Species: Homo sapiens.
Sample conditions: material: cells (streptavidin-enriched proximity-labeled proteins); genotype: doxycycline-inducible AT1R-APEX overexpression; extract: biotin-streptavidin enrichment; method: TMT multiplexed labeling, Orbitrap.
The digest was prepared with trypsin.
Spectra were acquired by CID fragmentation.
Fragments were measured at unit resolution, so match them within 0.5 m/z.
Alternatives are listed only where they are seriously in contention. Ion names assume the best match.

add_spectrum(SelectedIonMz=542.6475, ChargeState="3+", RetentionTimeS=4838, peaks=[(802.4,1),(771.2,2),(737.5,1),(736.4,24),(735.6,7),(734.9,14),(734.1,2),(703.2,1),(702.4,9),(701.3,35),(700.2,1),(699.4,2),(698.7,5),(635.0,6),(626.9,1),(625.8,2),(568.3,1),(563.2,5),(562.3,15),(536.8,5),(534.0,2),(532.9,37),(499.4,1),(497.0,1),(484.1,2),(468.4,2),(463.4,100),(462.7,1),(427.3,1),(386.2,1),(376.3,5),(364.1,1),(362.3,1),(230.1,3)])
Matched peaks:
- 376.3: y1 +K(+229.16)
- 562.3: y2 +W
- 463.4: y5²⁺ +ILD(+21.98)
- 701.3: b5
- 532.9: b8²⁺ +ILD(+21.98)
- 536.8: parent-H2O³⁺
- 563.2: y2+i
- 702.4: b5+i
Proposed peptides: {"(+229.16)-GVISDILDWK(+229.16), carrying a sodium ion in place of a proton (+21.982 Da) at an undetermined site": "very likely"}
Taxon: Homo sapiens
Observed mass: 1624.921 Da